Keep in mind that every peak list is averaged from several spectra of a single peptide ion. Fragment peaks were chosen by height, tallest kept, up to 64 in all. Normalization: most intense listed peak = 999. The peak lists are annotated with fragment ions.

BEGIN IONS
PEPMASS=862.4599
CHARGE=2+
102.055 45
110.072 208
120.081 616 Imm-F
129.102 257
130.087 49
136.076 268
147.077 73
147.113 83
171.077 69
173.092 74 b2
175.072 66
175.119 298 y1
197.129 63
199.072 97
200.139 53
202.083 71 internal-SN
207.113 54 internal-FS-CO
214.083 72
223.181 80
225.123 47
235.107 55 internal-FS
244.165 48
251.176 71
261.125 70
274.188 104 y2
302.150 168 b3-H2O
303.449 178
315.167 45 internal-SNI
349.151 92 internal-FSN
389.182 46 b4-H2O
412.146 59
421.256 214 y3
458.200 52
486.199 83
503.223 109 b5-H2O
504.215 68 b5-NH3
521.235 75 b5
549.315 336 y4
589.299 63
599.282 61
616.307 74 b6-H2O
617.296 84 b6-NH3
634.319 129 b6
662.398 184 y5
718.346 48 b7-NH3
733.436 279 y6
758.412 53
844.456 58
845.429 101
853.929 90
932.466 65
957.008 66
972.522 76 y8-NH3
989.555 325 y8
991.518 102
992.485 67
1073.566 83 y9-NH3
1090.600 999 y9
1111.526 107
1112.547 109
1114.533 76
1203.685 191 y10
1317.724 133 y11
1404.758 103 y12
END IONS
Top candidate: ATFSNITQQAIQFVR
Probability: 99%
PTMs: none; Elemental formula: C77H122N22O23; Calculated mass: 1722.9053 Da; Intensity explained: 62%; Order not fixed by the main ion series: A1-T2

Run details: The sample was taken from Escherichia coli. Fragmentation mode: HCD.